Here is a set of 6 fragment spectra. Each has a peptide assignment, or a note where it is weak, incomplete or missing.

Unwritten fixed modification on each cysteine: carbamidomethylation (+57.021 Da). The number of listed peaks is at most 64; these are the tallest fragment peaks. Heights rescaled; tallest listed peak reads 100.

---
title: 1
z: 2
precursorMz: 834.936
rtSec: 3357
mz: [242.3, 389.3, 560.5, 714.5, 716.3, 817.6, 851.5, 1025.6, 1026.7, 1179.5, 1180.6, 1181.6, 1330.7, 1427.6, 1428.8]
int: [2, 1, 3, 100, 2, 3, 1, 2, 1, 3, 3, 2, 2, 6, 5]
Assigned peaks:
| m/z | ion |
|---|---|
| 560.5 | y5 |
| 851.5 | y8 |
| 1427.6 | y14 |
| 714.5 | y14^2 |
| 242.3 | b2 |
| 1428.8 | y14 M+1 |
Top hit: LQPPGPEVSGFPSQTK (85%)

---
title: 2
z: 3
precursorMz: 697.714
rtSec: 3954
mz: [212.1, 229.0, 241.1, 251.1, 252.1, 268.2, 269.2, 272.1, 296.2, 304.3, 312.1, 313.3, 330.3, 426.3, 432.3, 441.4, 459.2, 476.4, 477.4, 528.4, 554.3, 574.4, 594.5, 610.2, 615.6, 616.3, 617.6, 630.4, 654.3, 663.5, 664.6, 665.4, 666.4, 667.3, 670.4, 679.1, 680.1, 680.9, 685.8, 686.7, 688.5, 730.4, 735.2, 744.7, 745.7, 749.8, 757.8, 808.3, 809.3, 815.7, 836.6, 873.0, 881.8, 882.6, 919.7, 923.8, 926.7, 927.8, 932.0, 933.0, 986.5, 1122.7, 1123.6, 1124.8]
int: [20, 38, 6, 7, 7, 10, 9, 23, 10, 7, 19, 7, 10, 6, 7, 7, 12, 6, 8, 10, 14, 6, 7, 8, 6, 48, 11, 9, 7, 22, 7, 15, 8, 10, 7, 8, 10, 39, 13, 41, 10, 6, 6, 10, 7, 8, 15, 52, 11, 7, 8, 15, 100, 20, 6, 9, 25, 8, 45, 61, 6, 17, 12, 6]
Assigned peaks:
| m/z | ion |
|---|---|
| 926.7 | y8 |
| 757.8 | y13^2 |
| 808.3 | y14^2 |
| 881.8 | y15^2 |
| 932.0 | y16^2 |
| 229.0 | b2 |
| 330.3 | b3 |
| 477.4 | b4 |
| 665.4 | b6 |
| 688.5 | b12^2 |
| 212.1 | b2-NH3 |
| 312.1 | b3-H2O |
| 459.2 | b4-H2O |
| 666.4 | b6 M+1 |
| 927.8 | y8 M+1 |
Top hit: NNTFTSVYHTPLNLTLKK (99%)

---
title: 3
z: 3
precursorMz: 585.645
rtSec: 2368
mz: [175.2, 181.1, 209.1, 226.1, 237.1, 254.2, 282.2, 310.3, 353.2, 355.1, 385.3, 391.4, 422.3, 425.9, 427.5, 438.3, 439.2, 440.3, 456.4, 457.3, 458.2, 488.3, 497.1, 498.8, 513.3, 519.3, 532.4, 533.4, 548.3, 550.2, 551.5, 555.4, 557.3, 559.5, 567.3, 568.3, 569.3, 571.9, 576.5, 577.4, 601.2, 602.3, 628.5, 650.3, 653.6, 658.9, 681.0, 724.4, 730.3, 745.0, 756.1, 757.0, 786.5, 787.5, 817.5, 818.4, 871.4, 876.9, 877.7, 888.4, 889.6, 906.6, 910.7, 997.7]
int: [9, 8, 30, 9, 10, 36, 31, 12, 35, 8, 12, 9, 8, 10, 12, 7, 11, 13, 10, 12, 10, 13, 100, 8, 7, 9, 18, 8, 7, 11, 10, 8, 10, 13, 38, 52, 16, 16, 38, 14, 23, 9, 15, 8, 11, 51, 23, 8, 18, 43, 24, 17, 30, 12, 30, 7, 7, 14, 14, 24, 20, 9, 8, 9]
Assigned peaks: no assignments
Top hit: unidentified

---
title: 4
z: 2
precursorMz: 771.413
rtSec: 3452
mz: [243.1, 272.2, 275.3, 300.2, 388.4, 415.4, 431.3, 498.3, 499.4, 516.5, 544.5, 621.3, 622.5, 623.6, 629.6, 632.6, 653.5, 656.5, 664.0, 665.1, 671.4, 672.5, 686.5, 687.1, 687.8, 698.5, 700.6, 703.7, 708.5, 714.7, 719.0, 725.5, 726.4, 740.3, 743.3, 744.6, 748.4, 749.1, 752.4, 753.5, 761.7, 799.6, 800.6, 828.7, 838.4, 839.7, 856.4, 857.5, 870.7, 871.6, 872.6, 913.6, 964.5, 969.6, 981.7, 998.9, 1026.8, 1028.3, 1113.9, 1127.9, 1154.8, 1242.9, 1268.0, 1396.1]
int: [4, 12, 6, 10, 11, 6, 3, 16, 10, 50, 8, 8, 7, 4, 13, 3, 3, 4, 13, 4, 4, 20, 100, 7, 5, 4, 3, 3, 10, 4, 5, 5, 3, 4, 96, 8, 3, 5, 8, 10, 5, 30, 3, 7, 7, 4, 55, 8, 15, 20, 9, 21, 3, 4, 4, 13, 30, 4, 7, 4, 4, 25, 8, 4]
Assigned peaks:
| m/z | ion |
|---|---|
| 544.5 | y4 |
| 672.5 | y5 |
| 743.3 | y6 |
| 856.4 | y7 |
| 1154.8 | y10 |
| 388.4 | b3 |
| 686.5 | b6 |
| 799.6 | b7 |
| 870.7 | b8 |
| 998.9 | b9 |
| 839.7 | y7-NH3 |
| 981.7 | b9-NH3 |
| 431.3 | a4 |
| 800.6 | b7 M+1 |
| 857.5 | y7 M+1 |
Top hit: [-17.0265]-QEM[+15.9949]ANILAQKQLR (65%)

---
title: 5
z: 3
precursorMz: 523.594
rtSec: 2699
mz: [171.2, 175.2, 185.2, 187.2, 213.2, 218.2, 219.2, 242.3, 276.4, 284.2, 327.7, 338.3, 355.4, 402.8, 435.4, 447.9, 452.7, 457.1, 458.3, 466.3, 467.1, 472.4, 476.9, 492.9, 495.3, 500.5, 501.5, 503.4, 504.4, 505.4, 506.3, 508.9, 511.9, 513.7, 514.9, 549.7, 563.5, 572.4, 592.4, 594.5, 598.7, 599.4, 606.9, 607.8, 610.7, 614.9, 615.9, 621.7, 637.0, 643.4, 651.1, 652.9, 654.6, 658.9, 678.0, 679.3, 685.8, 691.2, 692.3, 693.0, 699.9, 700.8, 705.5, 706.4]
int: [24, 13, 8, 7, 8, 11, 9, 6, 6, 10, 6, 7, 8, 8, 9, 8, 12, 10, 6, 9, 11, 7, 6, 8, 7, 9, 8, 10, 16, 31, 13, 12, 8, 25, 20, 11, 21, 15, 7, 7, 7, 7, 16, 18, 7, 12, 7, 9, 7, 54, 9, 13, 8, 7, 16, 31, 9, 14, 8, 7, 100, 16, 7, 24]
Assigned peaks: no assignments
Top hit: unassigned

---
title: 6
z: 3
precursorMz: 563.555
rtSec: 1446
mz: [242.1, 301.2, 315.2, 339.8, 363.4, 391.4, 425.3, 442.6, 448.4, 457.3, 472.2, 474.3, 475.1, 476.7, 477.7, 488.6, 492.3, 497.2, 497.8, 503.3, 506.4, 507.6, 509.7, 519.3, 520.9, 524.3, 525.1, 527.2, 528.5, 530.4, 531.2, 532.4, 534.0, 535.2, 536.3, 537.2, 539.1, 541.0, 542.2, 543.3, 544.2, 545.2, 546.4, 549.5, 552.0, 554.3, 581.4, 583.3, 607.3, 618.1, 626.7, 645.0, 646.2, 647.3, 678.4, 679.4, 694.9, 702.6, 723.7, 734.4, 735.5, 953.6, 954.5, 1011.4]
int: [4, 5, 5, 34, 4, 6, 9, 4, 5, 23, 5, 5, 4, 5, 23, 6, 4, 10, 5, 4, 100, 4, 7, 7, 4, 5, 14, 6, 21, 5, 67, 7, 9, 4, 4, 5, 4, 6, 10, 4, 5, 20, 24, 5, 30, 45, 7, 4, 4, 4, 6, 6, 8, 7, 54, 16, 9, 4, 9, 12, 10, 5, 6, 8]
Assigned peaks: no assignments
Top hit: unassigned

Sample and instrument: Biological source: Mus musculus. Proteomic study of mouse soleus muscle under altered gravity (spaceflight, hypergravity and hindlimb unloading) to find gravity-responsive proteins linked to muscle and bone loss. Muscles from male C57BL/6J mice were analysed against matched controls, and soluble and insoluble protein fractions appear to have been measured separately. Soleus muscle proteins, apparently split into soluble and insoluble fractions, tryptic digestion, LC-MS/MS data-dependent acquisition on LTQ Orbitrap Elite; Mascot search against UniProt, 1% FDR; label-free quantification in Progenesis. Digestion of the proteins employed trypsin. Instrument used: LTQ Orbitrap Elite. Fragmentation used: CID. Low-resolution MS/MS; allow 0.5 m/z on fragment masses.